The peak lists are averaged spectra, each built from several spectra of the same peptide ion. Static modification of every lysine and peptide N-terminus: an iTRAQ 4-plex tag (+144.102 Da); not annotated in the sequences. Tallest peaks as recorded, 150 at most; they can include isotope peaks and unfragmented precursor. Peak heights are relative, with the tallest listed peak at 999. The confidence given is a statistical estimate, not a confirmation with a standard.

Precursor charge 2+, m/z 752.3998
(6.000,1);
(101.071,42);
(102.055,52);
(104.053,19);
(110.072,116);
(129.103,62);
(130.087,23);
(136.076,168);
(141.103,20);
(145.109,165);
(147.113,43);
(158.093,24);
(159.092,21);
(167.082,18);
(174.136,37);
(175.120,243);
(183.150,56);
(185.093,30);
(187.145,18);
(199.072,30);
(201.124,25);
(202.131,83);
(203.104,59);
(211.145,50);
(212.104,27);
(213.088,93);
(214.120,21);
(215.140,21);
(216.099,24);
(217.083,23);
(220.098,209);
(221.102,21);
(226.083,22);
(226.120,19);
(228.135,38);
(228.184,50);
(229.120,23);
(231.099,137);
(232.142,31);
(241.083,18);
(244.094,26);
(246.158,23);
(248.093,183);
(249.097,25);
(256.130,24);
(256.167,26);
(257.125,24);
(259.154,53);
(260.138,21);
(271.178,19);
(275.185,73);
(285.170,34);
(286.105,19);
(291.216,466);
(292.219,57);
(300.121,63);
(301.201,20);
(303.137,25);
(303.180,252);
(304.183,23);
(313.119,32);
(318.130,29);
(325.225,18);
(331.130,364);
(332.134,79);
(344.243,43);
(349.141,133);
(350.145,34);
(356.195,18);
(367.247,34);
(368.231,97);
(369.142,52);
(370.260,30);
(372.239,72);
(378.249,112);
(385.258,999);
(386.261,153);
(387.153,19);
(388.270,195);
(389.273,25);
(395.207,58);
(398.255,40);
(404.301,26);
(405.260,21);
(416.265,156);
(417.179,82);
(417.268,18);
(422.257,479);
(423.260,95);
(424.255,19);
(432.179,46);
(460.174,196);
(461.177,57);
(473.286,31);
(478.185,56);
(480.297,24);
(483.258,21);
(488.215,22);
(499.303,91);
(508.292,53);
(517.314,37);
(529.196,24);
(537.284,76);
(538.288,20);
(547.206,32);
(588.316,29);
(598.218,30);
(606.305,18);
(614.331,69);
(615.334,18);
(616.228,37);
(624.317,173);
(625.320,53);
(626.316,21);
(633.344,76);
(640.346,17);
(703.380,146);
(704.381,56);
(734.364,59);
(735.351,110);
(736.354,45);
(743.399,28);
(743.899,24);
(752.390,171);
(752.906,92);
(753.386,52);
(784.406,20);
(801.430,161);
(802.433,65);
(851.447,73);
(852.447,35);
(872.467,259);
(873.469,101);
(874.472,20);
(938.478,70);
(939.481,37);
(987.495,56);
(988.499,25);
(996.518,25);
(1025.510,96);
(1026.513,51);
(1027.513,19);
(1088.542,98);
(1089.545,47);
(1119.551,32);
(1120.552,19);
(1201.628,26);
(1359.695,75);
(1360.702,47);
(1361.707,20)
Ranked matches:
  GTITDAPGFDPLR (confident, 99%)
Chemical formula: C64[13C]3H106N17[15N]O21; Theoretical neutral mass: 1502.7851 Da; Intensity explained: 39%; Order not shown by the fragments: P7-D10, P11-L12
Peak assignments: 175.120 = y(1), 385.258 = y(3), 801.430 = y(7), 872.467 = y(8), 987.495 = y(9), 1088.542 = y(10), 1201.628 = y(11), 202.131 = b(1), 303.180 = b(2), 416.265 = b(3), 517.314 = b(4), 703.380 = b(6), 1119.551 = b(10), 158.093 = y(1)-NH3, 271.178 = y(2)-NH3, 367.247 = y(3)-H2O, 368.231 = y(3)-NH3, 483.258 = y(4)-NH3, 784.406 = y(7)-NH3, 285.170 = b(2)-H2O, 398.255 = b(3)-H2O, 499.303 = b(4)-H2O, 614.331 = b(5)-H2O, 174.136 = a(1), 275.185 = a(2), 388.270 = a(3), 743.399 = prec-H2O++, 226.120 = internal-APG, 417.179 = internal-PGFD, 145.109 = cleaved tag, 304.183 = b(2) M+1, 386.261 = y(3) M+1, 389.273 = a(3) M+1, 417.268 = b(3) M+1, 615.334 = b(5)-H2O M+1, 704.381 = b(6) M+1, 743.899 = prec-H2O++ M+1, 802.433 = y(7) M+1, 873.469 = y(8) M+1, 874.472 = y(8) M+2, 988.499 = y(9) M+1, 1089.545 = y(10) M+1, 1120.552 = b(10) M+1

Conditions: Sample species: Plasmodium falciparum. The peptide ions were fragmented by HCD.